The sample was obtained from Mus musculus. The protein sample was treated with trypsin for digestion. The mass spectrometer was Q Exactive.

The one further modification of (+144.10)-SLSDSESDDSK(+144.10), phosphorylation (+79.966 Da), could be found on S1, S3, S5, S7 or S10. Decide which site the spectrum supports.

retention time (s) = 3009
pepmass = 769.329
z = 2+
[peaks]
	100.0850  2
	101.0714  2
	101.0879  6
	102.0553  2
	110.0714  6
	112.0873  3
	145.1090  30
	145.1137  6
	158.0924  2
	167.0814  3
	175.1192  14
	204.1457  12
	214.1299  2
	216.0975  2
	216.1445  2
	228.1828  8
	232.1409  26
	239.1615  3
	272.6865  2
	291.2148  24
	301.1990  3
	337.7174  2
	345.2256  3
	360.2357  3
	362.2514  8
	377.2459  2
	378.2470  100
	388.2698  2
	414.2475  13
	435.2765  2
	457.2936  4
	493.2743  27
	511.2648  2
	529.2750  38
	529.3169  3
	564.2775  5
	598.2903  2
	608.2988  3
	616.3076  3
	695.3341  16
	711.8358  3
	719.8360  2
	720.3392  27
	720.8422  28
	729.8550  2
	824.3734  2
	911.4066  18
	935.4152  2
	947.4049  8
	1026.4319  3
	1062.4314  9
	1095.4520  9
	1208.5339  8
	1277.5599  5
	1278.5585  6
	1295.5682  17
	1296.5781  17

The observation of b1 at 232.1409 and b2 at 345.2256 is consistent with S3 and inconsistent with S1. Localization to S3 is in line with y7 at 911.4066 and y8 at 1026.4319; localization to S5 is not. The site that agrees with y5 at 695.3341, y7 at 911.4066 and y8 at 1026.4319 is S3 and not S7. The modification is on S3: (+144.10)-SLS(+79.97)DSESDDSK(+144.10).

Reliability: high, 99%
Fragment annotation: {"102.0553": "E immonium", "145.1090": "tag ion", "204.1457": "a1", "232.1409": "b1", "291.2148": "y1", "345.2256": "b2", "360.2357": "y2-18", "378.2470": "y2", "414.2475": "b3-98", "493.2743": "y3", "529.2750": "b4-98", "608.2988": "y4", "616.3076": "b5-98", "695.3341": "y5", "720.3392": "p-98^2", "720.8422": "p-98^2 M+1", "824.3734": "y6", "911.4066": "y7", "947.4049": "b8-98", "1026.4319": "y8", "1062.4314": "b9-98", "1095.4520": "y9-98", "1208.5339": "y10-98"}